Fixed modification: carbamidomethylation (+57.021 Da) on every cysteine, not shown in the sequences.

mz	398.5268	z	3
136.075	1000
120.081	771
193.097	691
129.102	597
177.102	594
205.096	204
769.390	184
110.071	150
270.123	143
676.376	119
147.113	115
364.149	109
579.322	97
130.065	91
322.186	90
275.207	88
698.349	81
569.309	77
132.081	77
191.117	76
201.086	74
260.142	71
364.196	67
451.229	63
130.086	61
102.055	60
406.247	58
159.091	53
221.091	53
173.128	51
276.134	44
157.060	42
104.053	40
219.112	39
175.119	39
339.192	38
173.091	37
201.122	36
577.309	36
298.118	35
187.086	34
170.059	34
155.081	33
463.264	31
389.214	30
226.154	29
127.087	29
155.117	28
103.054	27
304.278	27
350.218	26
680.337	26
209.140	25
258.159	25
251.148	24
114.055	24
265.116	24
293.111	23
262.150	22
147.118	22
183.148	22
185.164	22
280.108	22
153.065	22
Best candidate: GYGFAEYMKK, confident, 99%
Modified residues: none | Elemental formula: C56H80N12O15S | Share of listed intensity explained: 74% | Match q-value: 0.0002 | Protein's organism: Homo sapiens
Annotated peaks: 147.113 y1, 275.207 y2, 406.247 y3, 569.309 y4, 698.349 y5, 769.390 y6, 221.091 b2, 129.102 y1-H2O, 130.086 y1-NH3, 680.337 y5-H2O, 193.097 a2, 173.091 int AE-CO, 177.102 int GF-CO, 191.117 int FA-CO, 201.086 int AE, 205.096 int GF, 219.112 int FA, 260.142 int MK, 265.116 int EY-CO, 276.134 int GFA, 293.111 int EY, 364.149 int AEY, 102.055 E immonium, 104.053 M immonium, 120.081 F immonium, 136.075 Y immonium

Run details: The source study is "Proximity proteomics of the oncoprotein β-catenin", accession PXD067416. Sample species: Homo sapiens. The study maps proteins near β-catenin (CTNNB1) in 293T cells by proximity biotinylation. BioID-tagged β-catenin was compared with a BioID-only control after 18 h of biotin labelling. N- and C-terminal TurboID fusions were compared with a TurboID-only control after 0.5 h and 3 h of labelling. Experimental condition: strain: HEK293T; material: cells, streptavidin pull-down of biotinylated proteins; treatment: biotin; dose: 500 µM biotin; time: 3 h biotin labelling; medium: DMEM with 10% fetal bovine serum. Protein cleavage by trypsin. Acquisition details: instrument LTQ Orbitrap Velos, fragmentation HCD.